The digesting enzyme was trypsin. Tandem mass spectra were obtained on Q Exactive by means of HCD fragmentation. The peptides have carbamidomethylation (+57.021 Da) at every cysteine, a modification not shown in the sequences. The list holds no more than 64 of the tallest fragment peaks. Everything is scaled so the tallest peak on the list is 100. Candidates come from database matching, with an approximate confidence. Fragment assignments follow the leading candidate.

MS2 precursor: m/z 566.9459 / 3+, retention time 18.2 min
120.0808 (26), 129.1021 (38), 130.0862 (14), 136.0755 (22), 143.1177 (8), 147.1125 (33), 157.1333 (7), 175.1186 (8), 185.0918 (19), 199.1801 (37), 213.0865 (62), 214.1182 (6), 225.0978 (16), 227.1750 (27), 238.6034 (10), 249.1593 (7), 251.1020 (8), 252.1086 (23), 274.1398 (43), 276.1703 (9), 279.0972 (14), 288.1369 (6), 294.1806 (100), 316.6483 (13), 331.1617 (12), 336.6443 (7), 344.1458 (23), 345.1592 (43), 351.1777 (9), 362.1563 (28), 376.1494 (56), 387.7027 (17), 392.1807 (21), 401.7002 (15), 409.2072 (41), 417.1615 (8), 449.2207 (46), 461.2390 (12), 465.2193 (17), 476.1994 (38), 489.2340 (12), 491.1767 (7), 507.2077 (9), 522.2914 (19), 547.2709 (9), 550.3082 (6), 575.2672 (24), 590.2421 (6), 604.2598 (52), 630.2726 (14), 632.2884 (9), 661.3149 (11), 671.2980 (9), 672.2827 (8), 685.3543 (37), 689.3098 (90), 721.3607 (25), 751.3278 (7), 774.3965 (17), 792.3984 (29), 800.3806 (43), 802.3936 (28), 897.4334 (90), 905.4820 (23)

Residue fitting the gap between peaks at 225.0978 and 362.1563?
The spacing comes out at 137.0585. That corresponds to histidine (H), residue mass 137.0589.

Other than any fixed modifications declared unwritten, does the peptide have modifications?
None.

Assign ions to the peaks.
147.1125 is y1 | 294.1806 is y2 | 409.2072 is y3 | 522.2914 is y4 | 685.3543 is y5 | 800.3806 is y6 | 897.4334 is y7 | 449.2207 is y7 2+ | 225.0978 is b2 | 362.1563 is b3 | 476.1994 is b4 | 238.6034 is b4 2+ | 575.2672 is b5 | 288.1369 is b5 2+ | 632.2884 is b6 | 316.6483 is b6 2+ | 689.3098 is b7 | 345.1592 is b7 2+ | 802.3936 is b8 | 401.7002 is b8 2+ | 129.1021 is y1-H2O | 130.0862 is y1-NH3 | 276.1703 is y2-H2O | 392.1807 is y3-NH3 | 344.1458 is b3-H2O | 671.2980 is b7-H2O | 672.2827 is b7-NH3 | 336.6443 is b7-NH3 2+ | 547.2709 is a5 | 661.3149 is a7 | 774.3965 is a8 | 185.0918 is internal PD-CO | 213.0865 is internal PD | 214.1182 is internal NV | 251.1020 is internal DY-CO | 252.1086 is internal HN | 279.0972 is internal DY | 351.1777 is internal HNV | 376.1494 is internal PDY | 489.2340 is internal LPDY | 507.2077 is internal DYID | 604.2598 is internal PDYID | 751.3278 is internal PDYIDF | 120.0808 is imm F | 136.0755 is imm Y

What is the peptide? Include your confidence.
SHHNVGGLPDYIDFK
How sure: confident

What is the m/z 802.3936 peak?
The peak at m/z 802.3936 is b8: the first 8 residues (SHHNVGGL), charge 1+.

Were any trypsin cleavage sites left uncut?
The peptide contains none.

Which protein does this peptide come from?
GMP synthase [glutamine-hydrolyzing] (guaA, A3DCD4, Acetivibrio thermocellus), residues 342 to 356.